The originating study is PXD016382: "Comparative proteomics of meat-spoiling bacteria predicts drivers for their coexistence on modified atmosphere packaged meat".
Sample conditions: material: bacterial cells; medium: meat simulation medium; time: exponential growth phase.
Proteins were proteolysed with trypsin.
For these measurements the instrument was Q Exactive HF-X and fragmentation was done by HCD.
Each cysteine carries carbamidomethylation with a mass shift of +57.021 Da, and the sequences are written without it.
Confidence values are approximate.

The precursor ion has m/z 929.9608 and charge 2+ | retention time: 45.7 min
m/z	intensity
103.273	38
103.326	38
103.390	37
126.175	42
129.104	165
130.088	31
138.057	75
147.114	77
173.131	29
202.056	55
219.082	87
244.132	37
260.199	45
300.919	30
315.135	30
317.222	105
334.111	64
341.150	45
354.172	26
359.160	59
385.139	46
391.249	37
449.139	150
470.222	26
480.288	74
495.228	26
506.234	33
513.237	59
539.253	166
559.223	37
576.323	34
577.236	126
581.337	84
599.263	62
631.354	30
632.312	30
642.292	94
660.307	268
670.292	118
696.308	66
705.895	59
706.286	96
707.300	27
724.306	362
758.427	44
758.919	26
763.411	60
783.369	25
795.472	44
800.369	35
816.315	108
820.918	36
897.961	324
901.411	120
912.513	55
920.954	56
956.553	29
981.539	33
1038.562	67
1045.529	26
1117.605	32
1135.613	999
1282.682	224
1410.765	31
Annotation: y1 +K = 147.114 | y2 +L = 260.199 | y3 +G = 317.222 | y4 +Y = 480.288 | y5 +T = 581.337 | y7 +TL = 795.472 | y9 +GE = 981.539 | y10 +G = 1038.562 | y11 +P = 1135.613 | y12 +F = 1282.682 | y13++ +K = 705.895 | y14++ +D = 763.411 | y15++ +D = 820.918 | b2 +AM(ox) = 219.082 | b3 +D = 334.111 | b4 +D = 449.139 | b5 +K = 577.236 | b6 +F = 724.306 | b15++ = 800.369 | y1-H2O = 129.104 | y1-NH3 = 130.088 | y11-H2O = 1117.605 | b4-CH4SO = 385.139 | b5-CH4SO = 513.237 | b5-H2O = 559.223 | b6-CH4SO = 660.307 | a6 = 696.308 | p-CH4SO++ = 897.961 | p-H2O++ = 920.954 | internal-DK = 244.132 | internal-PGGE = 341.150 | internal-DDK = 359.160 | internal-DDKF = 506.234
Top candidate: AM(ox)DDKFPGGETLTYGLK [0.99]
Modifications: oxidation on M2 | Theoretical neutral mass: 1857.8819 Da | Precursor mass error: +13.5 ppm | Explained intensity: 71% | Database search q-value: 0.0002 | Measured neutral mass: 1857.907 Da | Order not fixed by the main ion series: A1-M2, G9-E10, T11-L12